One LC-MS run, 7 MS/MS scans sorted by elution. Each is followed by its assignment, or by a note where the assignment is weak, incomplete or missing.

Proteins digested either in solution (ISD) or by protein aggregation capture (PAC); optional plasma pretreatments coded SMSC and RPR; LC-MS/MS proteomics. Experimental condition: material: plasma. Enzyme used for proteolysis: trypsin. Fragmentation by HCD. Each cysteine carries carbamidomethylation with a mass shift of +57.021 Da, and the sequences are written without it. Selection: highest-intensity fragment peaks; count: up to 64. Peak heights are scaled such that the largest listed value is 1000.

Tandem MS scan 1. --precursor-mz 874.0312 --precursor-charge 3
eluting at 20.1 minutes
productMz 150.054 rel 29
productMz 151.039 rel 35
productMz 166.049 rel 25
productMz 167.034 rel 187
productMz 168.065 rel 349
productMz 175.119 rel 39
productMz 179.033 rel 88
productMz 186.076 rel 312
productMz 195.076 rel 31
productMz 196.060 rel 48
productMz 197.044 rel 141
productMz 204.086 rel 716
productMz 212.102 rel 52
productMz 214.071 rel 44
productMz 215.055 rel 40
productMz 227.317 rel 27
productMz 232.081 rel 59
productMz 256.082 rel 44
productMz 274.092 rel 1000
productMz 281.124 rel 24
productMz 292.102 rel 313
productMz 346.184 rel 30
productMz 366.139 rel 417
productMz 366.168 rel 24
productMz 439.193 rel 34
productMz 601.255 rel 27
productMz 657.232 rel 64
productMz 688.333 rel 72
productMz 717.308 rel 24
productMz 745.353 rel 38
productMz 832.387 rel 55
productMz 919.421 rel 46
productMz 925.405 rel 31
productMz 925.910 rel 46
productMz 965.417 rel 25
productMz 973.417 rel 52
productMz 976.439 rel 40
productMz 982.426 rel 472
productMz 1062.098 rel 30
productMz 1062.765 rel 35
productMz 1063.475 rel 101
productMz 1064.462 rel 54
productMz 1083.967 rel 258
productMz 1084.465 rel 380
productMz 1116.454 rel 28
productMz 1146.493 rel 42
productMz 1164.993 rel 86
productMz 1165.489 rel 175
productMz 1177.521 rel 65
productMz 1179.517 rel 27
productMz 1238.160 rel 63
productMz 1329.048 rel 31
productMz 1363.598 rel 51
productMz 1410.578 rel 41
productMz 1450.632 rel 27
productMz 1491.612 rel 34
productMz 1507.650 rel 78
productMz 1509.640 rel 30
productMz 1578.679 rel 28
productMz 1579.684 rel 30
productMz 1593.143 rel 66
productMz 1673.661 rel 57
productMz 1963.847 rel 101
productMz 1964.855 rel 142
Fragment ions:
  175.119 y1 +R
  346.184 y3 +GN
  688.333 y7
  745.353 y8 +G
  832.387 y9 +S
  919.421 y10 +S
  976.439 y11 +G
  1063.475 y12 +S
  1177.521 y13 +N
  1363.598 y14 +W
  1450.632 y15 +S
  1507.650 y16 +G
  1578.679 y17 +A
  925.405 y20++ +PSS
  212.102 b2 +NP
  601.255 b7
  717.308 y15-NH3++
  195.076 b2-NH3
  281.124 b3-H2O
  439.193 b5-H2O
  168.065 HexNAc-2H2O
  186.076 HexNAc-H2O
  204.086 HexNAc
  274.092 NeuAc-H2O
  292.102 NeuAc
  366.139 HexHexNAc
  657.232 HexHexNAcNeuAc
  982.426 Y0++
  1083.967 Y1++
  1963.847 Y0
  925.910 y20++ M+1
  1084.465 Y1++ M+1
  1579.684 y17 M+1
  1964.855 Y0 M+1
Putative IDs:
- NPSSAGSWNSGSSGPGSTGNR, carrying O-linked sugar of composition HexNAc1Hex1NeuAc1 (+656.228 Da) at an undetermined site (90%)

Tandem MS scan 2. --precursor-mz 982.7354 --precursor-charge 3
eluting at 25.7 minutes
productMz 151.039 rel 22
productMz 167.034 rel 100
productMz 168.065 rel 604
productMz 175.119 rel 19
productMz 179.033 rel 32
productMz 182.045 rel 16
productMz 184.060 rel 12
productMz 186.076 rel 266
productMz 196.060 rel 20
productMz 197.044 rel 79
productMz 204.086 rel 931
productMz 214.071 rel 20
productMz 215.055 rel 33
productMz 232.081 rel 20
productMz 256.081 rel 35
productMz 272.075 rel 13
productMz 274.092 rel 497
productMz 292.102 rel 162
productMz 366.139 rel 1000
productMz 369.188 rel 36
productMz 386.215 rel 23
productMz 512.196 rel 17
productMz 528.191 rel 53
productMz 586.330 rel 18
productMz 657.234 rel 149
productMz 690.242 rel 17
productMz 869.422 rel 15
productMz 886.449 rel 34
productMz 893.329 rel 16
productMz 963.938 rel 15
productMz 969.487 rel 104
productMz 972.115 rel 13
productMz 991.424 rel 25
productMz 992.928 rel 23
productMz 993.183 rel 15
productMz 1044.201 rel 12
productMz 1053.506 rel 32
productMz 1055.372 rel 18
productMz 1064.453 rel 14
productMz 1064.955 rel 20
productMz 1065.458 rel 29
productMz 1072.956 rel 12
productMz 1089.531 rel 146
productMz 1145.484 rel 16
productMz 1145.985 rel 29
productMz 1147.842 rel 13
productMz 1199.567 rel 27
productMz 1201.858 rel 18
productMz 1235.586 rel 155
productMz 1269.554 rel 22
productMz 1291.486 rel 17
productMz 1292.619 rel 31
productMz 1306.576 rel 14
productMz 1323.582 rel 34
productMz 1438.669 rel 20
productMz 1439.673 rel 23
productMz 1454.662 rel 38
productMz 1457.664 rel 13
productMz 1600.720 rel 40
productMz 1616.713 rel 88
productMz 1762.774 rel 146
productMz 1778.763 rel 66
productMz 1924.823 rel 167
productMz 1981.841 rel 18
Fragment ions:
  175.119 y1 +R
  386.215 y3 +PN
  586.330 y5 +SL
  369.188 y3-NH3
  168.065 HexNAc-2H2O
  186.076 HexNAc-H2O
  204.086 HexNAc
  274.092 NeuAc-H2O
  292.102 NeuAc
  366.139 HexHexNAc
  512.196 HexHexNAcFuc
  528.191 Hex2HexNAc
  657.234 HexHexNAcNeuAc
  886.449 Y0
  1089.531 Y1
  1235.586 Y1+Fuc
  1292.619 Y2
  1438.669 Y2+Fuc
  1454.662 Y3
  1616.713 Y4
  1778.763 Y5
  1439.673 Y2+Fuc M+1
Putative IDs:
- N(+2059.73)WSLPNR (90%)
Calculated monoisotopic mass: 2945.1806 Da
Mass error: +1.3 ppm
Explained intensity: 76%

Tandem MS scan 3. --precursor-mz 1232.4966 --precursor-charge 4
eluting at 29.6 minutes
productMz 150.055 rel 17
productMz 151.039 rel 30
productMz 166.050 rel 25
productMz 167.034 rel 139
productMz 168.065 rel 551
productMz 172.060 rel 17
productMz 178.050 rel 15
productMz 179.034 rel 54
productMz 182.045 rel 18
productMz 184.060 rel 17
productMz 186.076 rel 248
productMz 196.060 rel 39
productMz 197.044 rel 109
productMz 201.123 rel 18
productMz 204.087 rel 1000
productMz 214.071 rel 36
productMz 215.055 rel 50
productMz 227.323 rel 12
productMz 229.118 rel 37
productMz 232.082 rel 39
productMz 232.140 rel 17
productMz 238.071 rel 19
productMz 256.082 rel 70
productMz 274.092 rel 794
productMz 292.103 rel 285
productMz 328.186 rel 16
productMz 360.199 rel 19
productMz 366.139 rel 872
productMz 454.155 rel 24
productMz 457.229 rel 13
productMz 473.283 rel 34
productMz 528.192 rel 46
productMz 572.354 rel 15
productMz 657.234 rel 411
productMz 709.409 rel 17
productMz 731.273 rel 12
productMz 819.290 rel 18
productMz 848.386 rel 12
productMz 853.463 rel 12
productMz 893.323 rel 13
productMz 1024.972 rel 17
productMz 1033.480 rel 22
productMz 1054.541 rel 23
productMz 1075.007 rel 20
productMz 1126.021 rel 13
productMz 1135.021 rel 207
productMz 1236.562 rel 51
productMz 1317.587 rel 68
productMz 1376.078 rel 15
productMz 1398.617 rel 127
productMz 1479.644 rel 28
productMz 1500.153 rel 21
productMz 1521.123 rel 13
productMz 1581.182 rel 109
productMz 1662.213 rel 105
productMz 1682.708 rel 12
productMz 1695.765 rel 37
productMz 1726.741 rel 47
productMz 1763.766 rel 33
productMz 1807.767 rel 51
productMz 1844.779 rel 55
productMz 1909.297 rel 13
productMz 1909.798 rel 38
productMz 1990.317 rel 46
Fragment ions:
  232.140 y2 +GR
  360.199 y3 +Q
  473.283 y4 +L
  572.354 y5 +V
  709.409 y6 +H
  853.463 y8 +GS
  1054.541 y10 +SN
  229.118 b2 +DI
  328.186 b3 +V
  457.229 b4 +E
  201.123 a2
  168.065 HexNAc-2H2O
  186.076 HexNAc-H2O
  204.087 HexNAc
  274.092 NeuAc-H2O
  292.103 NeuAc
  366.139 HexHexNAc
  528.192 Hex2HexNAc
  657.234 HexHexNAcNeuAc
  1033.480 Y0++
  1135.021 Y1++
  1236.562 Y2++
  1317.587 Y3++
  1398.617 Y4++
  1479.644 Y5++
Putative IDs:
- DIVEYYNDSNGSHVLQGR + an N-glycan of composition HexNAc5Hex6NeuAc3 (+2861.000 Da) (site open) (90%)

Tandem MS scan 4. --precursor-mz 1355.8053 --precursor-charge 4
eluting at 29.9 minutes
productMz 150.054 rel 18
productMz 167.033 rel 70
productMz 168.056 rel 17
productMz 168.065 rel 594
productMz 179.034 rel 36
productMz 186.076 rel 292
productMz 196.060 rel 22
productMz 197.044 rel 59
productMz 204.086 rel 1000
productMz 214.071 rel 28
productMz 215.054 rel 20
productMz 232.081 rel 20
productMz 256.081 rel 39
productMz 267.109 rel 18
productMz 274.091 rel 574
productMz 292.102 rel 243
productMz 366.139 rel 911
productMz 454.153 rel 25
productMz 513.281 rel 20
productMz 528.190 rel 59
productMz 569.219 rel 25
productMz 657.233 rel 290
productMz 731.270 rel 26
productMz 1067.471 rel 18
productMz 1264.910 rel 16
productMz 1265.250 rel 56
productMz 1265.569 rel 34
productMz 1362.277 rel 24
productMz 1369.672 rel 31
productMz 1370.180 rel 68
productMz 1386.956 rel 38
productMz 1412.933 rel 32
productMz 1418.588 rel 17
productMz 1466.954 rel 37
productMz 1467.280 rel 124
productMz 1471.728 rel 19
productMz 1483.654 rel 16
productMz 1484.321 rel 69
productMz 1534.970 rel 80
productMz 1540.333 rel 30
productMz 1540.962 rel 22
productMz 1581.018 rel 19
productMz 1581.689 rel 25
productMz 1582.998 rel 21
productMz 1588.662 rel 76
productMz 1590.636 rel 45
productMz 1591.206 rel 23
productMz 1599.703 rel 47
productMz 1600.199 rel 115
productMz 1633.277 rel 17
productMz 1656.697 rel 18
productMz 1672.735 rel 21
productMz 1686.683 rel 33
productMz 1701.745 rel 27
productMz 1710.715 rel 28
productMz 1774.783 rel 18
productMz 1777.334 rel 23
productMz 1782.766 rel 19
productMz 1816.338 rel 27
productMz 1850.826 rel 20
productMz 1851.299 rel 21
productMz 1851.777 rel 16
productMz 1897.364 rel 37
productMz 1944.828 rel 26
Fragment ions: no assignments
Putative IDs: no peptide assigned

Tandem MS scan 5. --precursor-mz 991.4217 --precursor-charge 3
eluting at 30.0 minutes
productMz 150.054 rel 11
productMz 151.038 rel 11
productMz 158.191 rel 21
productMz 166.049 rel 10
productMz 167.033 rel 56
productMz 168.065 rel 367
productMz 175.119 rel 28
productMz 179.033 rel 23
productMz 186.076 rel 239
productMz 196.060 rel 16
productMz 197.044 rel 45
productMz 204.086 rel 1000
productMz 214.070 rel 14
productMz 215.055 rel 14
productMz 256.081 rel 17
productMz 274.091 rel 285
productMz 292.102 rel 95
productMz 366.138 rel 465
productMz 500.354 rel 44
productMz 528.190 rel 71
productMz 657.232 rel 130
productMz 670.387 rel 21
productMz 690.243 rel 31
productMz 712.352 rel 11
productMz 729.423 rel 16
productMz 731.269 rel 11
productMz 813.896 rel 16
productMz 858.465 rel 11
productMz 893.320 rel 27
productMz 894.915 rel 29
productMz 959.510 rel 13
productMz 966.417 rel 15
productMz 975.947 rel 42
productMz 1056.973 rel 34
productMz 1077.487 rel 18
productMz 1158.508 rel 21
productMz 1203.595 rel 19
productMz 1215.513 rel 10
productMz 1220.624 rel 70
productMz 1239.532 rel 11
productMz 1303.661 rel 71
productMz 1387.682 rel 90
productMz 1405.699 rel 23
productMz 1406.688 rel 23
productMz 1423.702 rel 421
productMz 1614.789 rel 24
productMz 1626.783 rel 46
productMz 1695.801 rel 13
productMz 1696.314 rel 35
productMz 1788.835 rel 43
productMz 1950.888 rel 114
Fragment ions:
  175.119 y1 +R
  500.354 y4 +LLV
  729.423 y6 +ND
  858.465 y7 +E
  959.510 y8 +T
  168.065 HexNAc-2H2O
  186.076 HexNAc-H2O
  204.086 HexNAc
  274.091 NeuAc-H2O
  292.102 NeuAc
  366.138 HexHexNAc
  528.190 Hex2HexNAc
  657.232 HexHexNAcNeuAc
  712.352 Y1++
  813.896 Y2++
  894.915 Y3++
  975.947 Y4++
  1056.973 Y5++
  1220.624 Y0
  1423.702 Y1
  1626.783 Y2
  1788.835 Y3
  1950.888 Y4
Putative IDs:
- N(+1751.62)FTENDLLVR (90%)
Calculated monoisotopic mass: 2971.2439 Da
Mass error: -0.2 ppm
Explained intensity: 84%

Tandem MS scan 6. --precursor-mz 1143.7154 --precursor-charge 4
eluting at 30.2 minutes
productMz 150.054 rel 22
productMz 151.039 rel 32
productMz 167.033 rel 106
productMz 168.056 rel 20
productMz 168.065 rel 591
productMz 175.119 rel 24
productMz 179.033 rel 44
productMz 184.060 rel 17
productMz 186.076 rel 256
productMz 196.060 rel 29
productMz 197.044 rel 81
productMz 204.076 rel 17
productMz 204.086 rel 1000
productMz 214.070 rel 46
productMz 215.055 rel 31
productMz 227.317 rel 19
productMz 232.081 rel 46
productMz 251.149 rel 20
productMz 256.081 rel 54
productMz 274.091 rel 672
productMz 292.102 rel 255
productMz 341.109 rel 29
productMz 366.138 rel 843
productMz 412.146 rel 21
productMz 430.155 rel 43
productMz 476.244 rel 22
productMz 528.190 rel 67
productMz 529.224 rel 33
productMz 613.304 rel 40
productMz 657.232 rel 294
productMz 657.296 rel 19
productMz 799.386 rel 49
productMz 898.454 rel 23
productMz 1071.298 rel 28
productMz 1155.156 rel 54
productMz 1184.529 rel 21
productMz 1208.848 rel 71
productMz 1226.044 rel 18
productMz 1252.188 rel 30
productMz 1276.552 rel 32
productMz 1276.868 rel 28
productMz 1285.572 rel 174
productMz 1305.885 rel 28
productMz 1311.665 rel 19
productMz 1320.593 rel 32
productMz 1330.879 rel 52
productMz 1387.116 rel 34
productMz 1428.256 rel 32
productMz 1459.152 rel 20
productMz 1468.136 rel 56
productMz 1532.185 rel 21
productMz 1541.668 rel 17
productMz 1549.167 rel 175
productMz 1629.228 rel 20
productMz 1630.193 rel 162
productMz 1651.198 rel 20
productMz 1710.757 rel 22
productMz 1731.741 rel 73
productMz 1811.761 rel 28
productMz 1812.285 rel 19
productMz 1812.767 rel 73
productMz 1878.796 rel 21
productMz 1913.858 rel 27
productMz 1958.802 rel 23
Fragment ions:
  175.119 y1 +R
  476.244 y4 +ATE
  613.304 y5 +H
  799.386 y6 +W
  898.454 y7 +V
  430.155 b4
  529.224 b5 +V
  341.109 b3-H2O
  412.146 b4-H2O
  168.065 HexNAc-2H2O
  186.076 HexNAc-H2O
  204.086 HexNAc
  274.091 NeuAc-H2O
  292.102 NeuAc
  366.138 HexHexNAc
  528.190 Hex2HexNAc
  657.232 HexHexNAcNeuAc
  1285.572 Y1++
  1387.116 Y2++
  1468.136 Y3++
  1549.167 Y4++
  1630.193 Y5++
Putative IDs:
- EDNAVQPN(+2204.77)SSYTYVWHATER (90%)
Calculated monoisotopic mass: 4570.8288 Da
Mass error: +0.8 ppm
Explained intensity: 77%

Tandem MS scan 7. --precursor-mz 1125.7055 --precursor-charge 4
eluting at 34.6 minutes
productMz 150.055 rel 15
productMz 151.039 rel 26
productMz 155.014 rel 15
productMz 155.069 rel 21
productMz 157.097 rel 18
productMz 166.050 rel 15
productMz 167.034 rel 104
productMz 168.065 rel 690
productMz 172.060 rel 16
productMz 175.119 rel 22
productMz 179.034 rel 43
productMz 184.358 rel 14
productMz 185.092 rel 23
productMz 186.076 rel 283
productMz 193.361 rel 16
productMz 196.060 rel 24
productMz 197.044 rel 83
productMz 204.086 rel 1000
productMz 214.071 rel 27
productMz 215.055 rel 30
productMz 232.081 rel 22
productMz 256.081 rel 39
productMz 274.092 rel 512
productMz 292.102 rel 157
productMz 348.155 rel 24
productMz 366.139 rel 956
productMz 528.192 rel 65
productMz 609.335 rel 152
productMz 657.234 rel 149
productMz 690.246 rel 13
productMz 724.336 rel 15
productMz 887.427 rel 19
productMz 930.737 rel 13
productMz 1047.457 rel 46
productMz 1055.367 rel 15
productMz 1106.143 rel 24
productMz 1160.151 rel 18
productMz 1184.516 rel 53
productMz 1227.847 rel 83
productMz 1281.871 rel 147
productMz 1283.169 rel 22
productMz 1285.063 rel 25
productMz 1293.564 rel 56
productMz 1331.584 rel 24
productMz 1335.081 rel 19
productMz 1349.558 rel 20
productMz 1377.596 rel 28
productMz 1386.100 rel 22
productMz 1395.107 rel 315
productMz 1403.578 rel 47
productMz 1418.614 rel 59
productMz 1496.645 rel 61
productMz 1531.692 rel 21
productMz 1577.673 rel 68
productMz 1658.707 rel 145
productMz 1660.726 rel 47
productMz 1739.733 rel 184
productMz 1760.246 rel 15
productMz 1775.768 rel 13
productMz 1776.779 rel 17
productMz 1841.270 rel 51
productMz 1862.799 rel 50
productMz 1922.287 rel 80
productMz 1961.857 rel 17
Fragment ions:
  175.119 y1 +R
  609.335 y5
  887.427 y7 +YD
  1047.457 y8 +C
  1184.516 y9 +H
  1331.584 y10 +F
  1418.614 y11 +S
  1531.692 y12 +I
  1775.768 y14 +DE
  1961.857 y16 +VS
  185.092 b2 +SP
  348.155 b3 +Y
  724.336 b6 +YNV
  157.097 a2
  168.065 HexNAc-2H2O
  186.076 HexNAc-H2O
  204.086 HexNAc
  274.092 NeuAc-H2O
  292.102 NeuAc
  366.139 HexHexNAc
  528.192 Hex2HexNAc
  657.234 HexHexNAcNeuAc
  1106.143 Y4+++
  1160.151 Y5+++
  1293.564 Y0++
  1395.107 Y1++
  1496.645 Y2++
  1577.673 Y3++
  1658.707 Y4++
  1739.733 Y5++
  1776.779 y14 M+1
Putative IDs:
- SPYYN(+1913.68)VSDEISFHCYDGYTLR (90%)
Calculated monoisotopic mass: 4498.7939 Da
Mass error: -0.2 ppm
Explained intensity: 81%